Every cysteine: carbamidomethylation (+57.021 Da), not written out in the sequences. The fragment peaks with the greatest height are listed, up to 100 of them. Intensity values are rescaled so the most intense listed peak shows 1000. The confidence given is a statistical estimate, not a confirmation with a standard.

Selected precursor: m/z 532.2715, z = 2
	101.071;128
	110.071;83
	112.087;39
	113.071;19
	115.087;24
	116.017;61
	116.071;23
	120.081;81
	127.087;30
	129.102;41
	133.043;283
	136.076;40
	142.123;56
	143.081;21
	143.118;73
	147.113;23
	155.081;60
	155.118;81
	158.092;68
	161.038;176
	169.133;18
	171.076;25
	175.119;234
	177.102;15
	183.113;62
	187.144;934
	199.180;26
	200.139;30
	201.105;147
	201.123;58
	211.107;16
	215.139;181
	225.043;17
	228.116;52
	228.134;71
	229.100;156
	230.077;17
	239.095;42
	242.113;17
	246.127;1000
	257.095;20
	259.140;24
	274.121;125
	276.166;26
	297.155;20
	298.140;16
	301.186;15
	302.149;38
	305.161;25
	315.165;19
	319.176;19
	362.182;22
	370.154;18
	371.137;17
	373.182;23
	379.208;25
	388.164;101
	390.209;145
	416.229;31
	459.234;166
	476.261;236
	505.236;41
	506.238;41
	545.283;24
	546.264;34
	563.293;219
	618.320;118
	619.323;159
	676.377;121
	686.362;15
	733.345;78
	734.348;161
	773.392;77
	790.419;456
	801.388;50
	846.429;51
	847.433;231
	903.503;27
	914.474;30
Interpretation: CINLSPGFR (99%)
Molecular formula: C46H74N14O13S
Bonds covered: 7 of 8
Taxon: Homo sapiens
Measured neutral mass: 1062.528 Da
Specificity: one end was not made by the enzyme
Stretches of unproven order: G7-F8
Fragment annotation: a2 at 246.13, y7 at 790.42, a1 at 133.04, y4 at 476.26, y1 at 175.12, y5 at 563.29, y4-NH3 at 459.23, b2 at 274.12, y6 at 676.38, b3 at 388.16, immonium F at 120.08, y7-NH3 at 773.39, internal-IN at 228.13, y1-NH3 at 158.09, internal-LS-H2O at 183.11, internal-PG at 155.08, internal-LS at 201.12, immonium R-NH3 at 112.09, internal-PGF at 302.15, y5-NH3 at 546.26, internal-IN-CO at 200.14, internal-PG-CO at 127.09, y8 at 903.50, y3 at 379.21, y2-NH3 at 305.16, y5-H2O at 545.28, y3-NH3 at 362.18, internal-NLS-H2O at 297.16, internal-NLS at 315.17, b3-H2O at 370.15, internal-SPG at 242.11, b3-NH3 at 371.14

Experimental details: Sampled organism(s): Homo sapiens. Experimental condition: material: normal palmar fascia explant tissue; clinical group: normal (carpal tunnel surgery control). Peptides were generated by digestion with trypsin. Acquisition instrument: Q Exactive.